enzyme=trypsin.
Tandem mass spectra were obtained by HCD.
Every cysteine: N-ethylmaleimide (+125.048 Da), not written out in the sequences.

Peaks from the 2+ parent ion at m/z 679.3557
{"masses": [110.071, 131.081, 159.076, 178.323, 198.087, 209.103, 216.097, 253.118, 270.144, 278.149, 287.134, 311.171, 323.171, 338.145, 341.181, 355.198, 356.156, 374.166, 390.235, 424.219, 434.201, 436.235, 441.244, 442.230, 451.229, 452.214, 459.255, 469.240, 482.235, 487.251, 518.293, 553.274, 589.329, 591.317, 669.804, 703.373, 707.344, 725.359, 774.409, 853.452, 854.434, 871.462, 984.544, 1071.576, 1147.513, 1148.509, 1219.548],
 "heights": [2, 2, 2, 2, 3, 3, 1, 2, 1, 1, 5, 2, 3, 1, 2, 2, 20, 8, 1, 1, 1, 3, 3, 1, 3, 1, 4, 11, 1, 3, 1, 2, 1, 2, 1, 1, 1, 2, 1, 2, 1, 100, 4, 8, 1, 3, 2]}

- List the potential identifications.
  SAQSIPANAQATAK
Posterior probability: 99%

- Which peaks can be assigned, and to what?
  131.081  a2
159.076  b2
198.087  int. QS-H2O
216.097  int. QS
287.134  b3
356.156  b4-H2O
374.166  b4
390.235  y4
436.235  y9^2+
459.255  a5
469.240  b5-H2O
482.235  int. PANAQ
487.251  b5
518.293  y5
553.274  int. PANAQA
589.329  y6
591.317  y12-H2O^2+
703.373  y7
774.409  y8
853.452  y9-H2O
854.434  y9-NH3
871.462  y9
984.544  y10
1071.576  y11

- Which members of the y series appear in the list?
  y4, y5, y6, y7, y8, y9, y10 and y11.

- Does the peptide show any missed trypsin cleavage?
  There are none.

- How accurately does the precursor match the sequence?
  theoretical_mz=679.3571; error=-2.1 ppm.

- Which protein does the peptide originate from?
  RRM domain-containing protein (FGENESH: predicted gene_9.90, A0A0K3CIX2, Rhodotorula toruloides), residues 724 to 737 (other genes whose proteins hold it: 3).